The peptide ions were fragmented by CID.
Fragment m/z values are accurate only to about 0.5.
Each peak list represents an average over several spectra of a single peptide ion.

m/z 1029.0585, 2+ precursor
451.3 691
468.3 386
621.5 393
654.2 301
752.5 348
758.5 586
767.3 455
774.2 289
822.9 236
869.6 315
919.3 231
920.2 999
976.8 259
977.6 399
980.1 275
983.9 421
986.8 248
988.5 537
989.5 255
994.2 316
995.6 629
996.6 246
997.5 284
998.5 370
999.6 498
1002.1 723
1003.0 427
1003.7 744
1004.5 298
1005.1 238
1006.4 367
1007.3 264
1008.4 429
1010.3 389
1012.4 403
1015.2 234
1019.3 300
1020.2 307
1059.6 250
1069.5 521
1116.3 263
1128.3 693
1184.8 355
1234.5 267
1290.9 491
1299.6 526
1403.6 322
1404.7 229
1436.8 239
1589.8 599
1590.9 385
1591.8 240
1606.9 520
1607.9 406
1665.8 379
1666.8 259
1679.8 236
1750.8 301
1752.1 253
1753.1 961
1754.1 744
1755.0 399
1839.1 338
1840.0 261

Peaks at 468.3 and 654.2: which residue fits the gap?
The difference is 185.9, which corresponds to tryptophan (W), residue mass 186.1.

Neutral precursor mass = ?
2056.102 Da, where the mass equals 2 times (m/z − 1.00728).

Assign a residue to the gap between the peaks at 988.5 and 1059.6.
A difference of 71.1 is observed; it matches alanine (A), residue mass 71.0.

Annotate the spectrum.
451.3 y1
468.3 b1
621.5 y3
654.2 b2
758.5 y4
767.3 b3
988.5 y6
989.5 y6 13C
998.5 b5
1020.2 parent-H2O(2+)
1059.6 y7
1069.5 b6
1290.9 y9
1299.6 b8
1403.6 y10
1404.7 y10 13C
1436.8 b9
1589.8 y11
1590.9 y11 13C
1606.9 b11
1607.9 b11 13C

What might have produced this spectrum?
(+304.21)-YWLC(+57.02)AATEHGIK(+304.21)
Match confidence: 0.99

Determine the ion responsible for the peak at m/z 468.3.
That's b1 at m/z 468.3, in other words the first residue (Y), charge 1+.

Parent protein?
Small ribosomal subunit protein RACK1z (RACK1A, O24456), residues 248 to 259.

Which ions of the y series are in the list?
y1, y3, y4, y6, y7, y9, y10 and y11.

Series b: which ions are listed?
b1, b2, b3, b5, b6, b8, b9 and b11.